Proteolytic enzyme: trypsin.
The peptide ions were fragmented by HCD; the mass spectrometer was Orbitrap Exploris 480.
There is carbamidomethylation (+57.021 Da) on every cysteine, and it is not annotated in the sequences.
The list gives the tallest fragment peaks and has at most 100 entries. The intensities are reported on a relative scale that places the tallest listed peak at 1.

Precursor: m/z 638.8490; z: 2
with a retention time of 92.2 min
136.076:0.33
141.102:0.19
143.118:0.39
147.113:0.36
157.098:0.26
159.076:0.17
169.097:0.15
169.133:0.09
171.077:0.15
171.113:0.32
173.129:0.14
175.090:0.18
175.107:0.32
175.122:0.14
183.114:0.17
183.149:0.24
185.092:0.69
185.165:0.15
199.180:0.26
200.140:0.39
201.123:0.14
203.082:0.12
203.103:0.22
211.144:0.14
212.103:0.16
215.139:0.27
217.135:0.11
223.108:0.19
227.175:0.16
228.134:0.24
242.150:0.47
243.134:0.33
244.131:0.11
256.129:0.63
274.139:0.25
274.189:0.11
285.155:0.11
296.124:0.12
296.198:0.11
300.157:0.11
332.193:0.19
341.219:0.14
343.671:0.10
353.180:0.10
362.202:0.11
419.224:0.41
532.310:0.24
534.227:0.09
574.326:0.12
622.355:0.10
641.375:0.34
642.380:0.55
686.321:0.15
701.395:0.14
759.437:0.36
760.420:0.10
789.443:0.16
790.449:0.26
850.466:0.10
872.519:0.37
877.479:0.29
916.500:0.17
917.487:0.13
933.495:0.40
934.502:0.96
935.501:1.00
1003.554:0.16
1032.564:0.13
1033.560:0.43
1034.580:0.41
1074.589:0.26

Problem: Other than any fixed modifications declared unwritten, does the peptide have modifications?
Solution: No, none to report.

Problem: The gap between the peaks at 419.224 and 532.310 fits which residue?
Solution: Between the peaks lies a gap of 113.086, matching leucine or isoleucine (L/I), for which the residue mass is 113.084.

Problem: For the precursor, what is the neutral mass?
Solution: Take the m/z, subtract 1.00728, multiply what remains by 2, and you get 1275.683 Da.

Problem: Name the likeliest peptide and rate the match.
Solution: TTAMLNLLSNAK - 99%

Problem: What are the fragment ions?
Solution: {"b2-H2O": 185.092, "b3-H2O": 256.129, "y4": 419.224, "y2-H2O": 200.140, "y8": 872.519, "y1": 147.113, "y7": 759.437, "a2": 175.107, "y10": 1074.589, "b3": 274.139, "y5": 532.310, "b2": 203.103, "y3": 332.193, "y9": 1003.554, "y2-NH3": 201.123, "internal-LNL": 341.219}